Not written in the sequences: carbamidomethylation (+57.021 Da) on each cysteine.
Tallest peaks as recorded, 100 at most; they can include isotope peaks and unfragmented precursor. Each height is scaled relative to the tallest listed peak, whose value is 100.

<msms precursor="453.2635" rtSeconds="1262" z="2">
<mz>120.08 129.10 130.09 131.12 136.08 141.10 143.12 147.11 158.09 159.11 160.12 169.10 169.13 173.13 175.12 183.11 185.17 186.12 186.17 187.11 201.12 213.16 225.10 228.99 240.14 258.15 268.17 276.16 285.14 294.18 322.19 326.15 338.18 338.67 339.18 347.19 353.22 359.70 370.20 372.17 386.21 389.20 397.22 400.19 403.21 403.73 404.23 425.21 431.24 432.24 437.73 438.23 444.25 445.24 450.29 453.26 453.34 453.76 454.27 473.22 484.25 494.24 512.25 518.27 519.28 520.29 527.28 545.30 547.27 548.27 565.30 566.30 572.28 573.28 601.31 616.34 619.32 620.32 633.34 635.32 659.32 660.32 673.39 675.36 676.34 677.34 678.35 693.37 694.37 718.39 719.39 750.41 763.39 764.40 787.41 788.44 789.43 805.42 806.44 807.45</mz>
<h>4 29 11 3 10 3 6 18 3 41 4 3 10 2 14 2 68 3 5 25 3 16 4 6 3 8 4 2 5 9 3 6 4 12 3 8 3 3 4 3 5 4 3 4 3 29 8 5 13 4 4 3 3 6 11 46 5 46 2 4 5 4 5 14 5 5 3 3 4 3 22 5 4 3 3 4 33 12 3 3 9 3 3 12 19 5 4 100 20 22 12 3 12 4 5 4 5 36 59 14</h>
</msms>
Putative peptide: VLQDRFK
Confidence: 0.99
Mods: none
Elemental formula: C41H68N12O11
Calculated monoisotopic mass: 904.5131 Da
Precursor error: -0.7 ppm
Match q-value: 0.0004
Marked peaks: 120.08 [imm F]; 129.10 [y1-H2O]; 130.09 [y1-NH3]; 147.11 [y1]; 185.17 [a2]; 186.17 [a2 iso1]; 213.16 [b2]; 294.18 [y2]; 338.18 [y5-H2O^2]; 338.67 [y5-NH3^2]; 339.18 [y5-NH3^2 iso1]; 347.19 [y5^2]; 400.19 [int. QDR]; 403.73 [y6^2]; 404.23 [y6^2 iso1]; 450.29 [y3]; 565.30 [y4]; 675.36 [y5-H2O]; 676.34 [y5-NH3]; 677.34 [y5-NH3 iso1]; 678.35 [y5-NH3 iso2]; 693.37 [y5]; 694.37 [y5 iso1]; 788.44 [y6-H2O]; 789.43 [y6-NH3]; 806.44 [y6]; 807.45 [y6 iso1]

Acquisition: Experimental condition: organism: Metallosphaera javensis; material: whole cells; treatment: none (host monoculture). The proteins underwent trypsin digestion. Note that the data were acquired on Orbitrap Exploris 480 with HCD fragmentation.